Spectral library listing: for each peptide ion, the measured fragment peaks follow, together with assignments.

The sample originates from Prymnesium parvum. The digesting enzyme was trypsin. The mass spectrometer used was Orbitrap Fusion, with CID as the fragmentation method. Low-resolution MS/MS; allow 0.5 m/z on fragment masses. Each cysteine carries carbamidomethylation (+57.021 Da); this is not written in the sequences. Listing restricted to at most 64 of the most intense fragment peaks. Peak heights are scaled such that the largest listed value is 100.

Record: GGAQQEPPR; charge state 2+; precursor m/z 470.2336
175.1	6	y1
180.1	7	?
209.0	6	?
235.1	11	?
244.4	5	?
246.2	3	?
261.2	4	?
272.1	3	y2
283.1	6	?
314.1	6	b4
330.7	3	?
341.1	7	?
342.1	7	?
342.5	6	?
348.2	3	?
355.2	8	?
357.2	4	?
369.2	50	y3
370.0	4	?
373.0	3	?
377.7	3	?
406.3	3	?
410.2	5	?
418.3	3	?
421.1	3	?
421.7	4	?
422.1	6	?
424.2	13	b5-H2O
425.2	11	?
426.3	8	?
430.3	3	?
434.1	3	?
435.2	4	?
435.6	4	?
437.3	3	?
437.7	4	?
438.3	13	?
439.5	6	?
440.4	4	?
441.9	3	?
442.3	9	b5
443.1	3	?
447.1	5	?
450.5	3	?
452.2	62	?
452.6	11	?
453.0	5	?
453.3	10	?
457.2	4	?
458.0	6	?
460.7	37	?
461.2	100	precursor-H2O++
483.1	3	?
498.3	4	y4
554.3	6	b6-NH3
571.3	26	b6
574.9	3	?
587.2	4	?
626.4	15	y5
679.2	4	?
705.1	5	?
705.4	7	?
755.3	10	?
775.3	3	?
Match confidence: confident